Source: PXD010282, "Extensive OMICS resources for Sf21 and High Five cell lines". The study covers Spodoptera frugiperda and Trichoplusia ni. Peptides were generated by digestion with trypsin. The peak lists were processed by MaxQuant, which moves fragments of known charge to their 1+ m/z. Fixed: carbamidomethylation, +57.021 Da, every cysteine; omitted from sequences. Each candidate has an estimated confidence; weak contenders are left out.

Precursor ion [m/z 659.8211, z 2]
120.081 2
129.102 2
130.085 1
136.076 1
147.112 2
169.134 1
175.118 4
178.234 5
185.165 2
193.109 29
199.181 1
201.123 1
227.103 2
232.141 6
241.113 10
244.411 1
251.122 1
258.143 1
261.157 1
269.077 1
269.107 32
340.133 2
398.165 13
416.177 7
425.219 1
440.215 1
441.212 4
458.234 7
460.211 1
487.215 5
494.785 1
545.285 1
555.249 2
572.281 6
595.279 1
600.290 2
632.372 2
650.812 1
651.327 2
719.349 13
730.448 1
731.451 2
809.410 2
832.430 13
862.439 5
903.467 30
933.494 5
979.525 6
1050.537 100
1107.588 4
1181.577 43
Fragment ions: y1 = 175.118; y2 = 232.141; y4 = 458.234; y5 = 572.281; y6 = 719.349; y7 = 832.430; y8 = 903.467; y9 = 1050.537; y10 = 1181.577; b2 = 269.107; b3 = 416.177; b4 = 487.215; b5 = 600.290; y4-NH3 = 441.212; y5-NH3 = 555.249; b3-H2O = 398.165; a2 = 241.113; prec-H2O^2 = 650.812; int PE = 227.103; imm(F) = 120.081
Best match: HMFALFNPEGR
How sure: 99%
Mods: none
Formula: C60H87N17O15S
Monoisotopic mass: 1317.6288 Da
Explained intensity: 78%
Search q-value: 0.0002
Observed mass: 1317.628 Da
Order taken from the database: P8-E9